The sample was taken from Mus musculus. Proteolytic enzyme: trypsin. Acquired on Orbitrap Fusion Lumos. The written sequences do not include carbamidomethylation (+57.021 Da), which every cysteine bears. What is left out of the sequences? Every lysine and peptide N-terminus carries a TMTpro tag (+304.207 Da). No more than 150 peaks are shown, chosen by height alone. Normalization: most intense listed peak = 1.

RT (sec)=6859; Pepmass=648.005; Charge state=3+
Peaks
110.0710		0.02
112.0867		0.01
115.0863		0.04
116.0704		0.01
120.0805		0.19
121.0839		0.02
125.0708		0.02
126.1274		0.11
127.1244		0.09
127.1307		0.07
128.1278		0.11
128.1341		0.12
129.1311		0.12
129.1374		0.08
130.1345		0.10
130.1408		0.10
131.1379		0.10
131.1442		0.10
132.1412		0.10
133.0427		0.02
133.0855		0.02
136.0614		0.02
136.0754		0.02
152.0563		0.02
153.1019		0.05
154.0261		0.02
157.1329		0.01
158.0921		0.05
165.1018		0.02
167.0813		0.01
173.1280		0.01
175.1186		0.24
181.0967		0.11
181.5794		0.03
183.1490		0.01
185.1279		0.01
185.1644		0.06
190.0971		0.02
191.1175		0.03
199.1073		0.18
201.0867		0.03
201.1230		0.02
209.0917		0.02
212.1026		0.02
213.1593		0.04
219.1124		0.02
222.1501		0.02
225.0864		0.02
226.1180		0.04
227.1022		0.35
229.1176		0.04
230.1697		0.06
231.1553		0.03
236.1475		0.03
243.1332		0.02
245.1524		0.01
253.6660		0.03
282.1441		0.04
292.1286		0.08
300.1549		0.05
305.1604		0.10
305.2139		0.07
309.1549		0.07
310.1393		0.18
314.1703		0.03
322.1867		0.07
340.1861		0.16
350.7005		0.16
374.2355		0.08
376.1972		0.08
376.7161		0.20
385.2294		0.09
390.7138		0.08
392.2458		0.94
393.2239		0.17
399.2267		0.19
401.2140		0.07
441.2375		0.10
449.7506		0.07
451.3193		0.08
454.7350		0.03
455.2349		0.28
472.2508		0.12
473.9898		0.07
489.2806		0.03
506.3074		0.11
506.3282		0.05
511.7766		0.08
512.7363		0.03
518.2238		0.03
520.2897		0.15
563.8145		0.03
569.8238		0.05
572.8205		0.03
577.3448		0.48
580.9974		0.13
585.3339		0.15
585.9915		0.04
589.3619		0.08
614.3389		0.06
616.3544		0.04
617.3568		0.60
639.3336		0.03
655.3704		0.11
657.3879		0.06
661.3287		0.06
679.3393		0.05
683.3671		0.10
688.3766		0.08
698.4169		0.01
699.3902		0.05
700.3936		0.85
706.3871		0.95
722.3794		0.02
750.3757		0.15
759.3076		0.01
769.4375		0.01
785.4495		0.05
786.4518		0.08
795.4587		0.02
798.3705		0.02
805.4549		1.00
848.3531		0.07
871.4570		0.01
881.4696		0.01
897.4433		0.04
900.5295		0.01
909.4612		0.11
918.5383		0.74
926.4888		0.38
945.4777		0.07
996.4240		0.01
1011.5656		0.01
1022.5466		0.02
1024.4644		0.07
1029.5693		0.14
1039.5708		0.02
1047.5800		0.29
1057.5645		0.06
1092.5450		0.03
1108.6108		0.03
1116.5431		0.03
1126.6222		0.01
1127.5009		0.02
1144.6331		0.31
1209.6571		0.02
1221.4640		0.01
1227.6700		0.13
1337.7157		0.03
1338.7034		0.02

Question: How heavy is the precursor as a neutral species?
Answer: From (m/z − 1.00728) × 3 we get 1940.993 Da.

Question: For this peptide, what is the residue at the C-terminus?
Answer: R, that is, arginine.

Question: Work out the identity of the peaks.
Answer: 805.45 y7 | 706.39 y6 | 392.25 b1 | 700.39 b4-H3PO4 | 918.54 y8 | 617.36 b3 | 577.34 y5 | 926.49 b6-H3PO4 | 227.10 int(PE) | 1144.63 y10 | 1047.58 y9 | 175.12 y1 | 120.08 imm(F) | 199.11 int(PE-CO) | 393.22 y3 | 340.19 int(PEL) | 1029.57 y9-H2O | 1227.67 y11-H3PO4 | 128.13 reporter | 129.13 reporter | 126.13 reporter | 506.31 y4 | 128.13 reporter | 132.14 reporter | 131.14 reporter | 131.14 reporter | 130.13 reporter | 130.14 reporter | 305.16 y2-NH3 | 127.12 reporter | 376.20 y3-NH3 | 129.14 reporter | 589.36 a3 | 688.38 y6-H2O | 1024.46 b6 | 322.19 y2 | 305.21 whole tag | 127.13 reporter | 614.34 y11-H3PO4++ | 185.16 int(LV-CO) | 300.15 int(VEA) | 158.09 y1-NH3 | 229.12 int(VE) | 226.12 int(PQ) | 213.16 int(LV) | 282.14 int(VEA-H2O) | 314.17 int(EAL) | 489.28 y4-NH3 | 191.12 int(AF-CO) | 639.33 int(PELVEA) | 572.82 y10++ | 563.81 y10-H2O++ | 201.09 int(EA) | 201.12 int(VE-CO) | 219.11 int(AF) | 1039.57 b7-H3PO4 | 209.09 int(PE-H2O) | 121.08 imm(F) isotope | 798.37 b4 | 243.13 int(EL) | 900.53 y8-H2O | 1126.62 y10-H2O | 185.13 int(AL) | 157.13 int(AL-CO) | 112.09 imm(R-NH3)

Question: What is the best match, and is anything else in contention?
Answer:
1. SPQT[Phospho]PELVEALAFR (prob. 99%)

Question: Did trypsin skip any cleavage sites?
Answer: None.

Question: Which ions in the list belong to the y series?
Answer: y1, y2, y3, y4, y5, y6, y7, y8, y9 and y10.